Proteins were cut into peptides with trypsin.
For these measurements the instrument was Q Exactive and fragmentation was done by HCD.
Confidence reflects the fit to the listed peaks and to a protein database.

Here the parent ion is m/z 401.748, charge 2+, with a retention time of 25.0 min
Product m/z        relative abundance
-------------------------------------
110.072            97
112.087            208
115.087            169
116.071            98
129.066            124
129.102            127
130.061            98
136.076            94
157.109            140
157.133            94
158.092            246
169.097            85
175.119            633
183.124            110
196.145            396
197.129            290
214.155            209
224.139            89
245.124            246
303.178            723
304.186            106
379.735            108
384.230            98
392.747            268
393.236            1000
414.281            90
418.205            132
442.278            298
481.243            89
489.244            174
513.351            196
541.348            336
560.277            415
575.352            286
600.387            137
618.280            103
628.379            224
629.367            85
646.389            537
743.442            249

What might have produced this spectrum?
{"RATIVSR": 0.99}

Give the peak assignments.
imm. R-NH3 at 112.09; y1-H2O+ at 157.11; y1-NH3+ at 158.09; y1+ at 175.12; y2-NH3+ at 245.12; precursor-H2O++ at 392.75; precursor-NH3++ at 393.24; a4+ at 414.28; b4+ at 442.28; a5+ at 513.35; b5+ at 541.35; y5+ at 575.35; a6+ at 600.39; b6+ at 628.38; y6-NH3+ at 629.37; y6+ at 646.39

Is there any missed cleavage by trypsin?
1: after R1.

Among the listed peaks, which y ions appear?
y1, y5 and y6.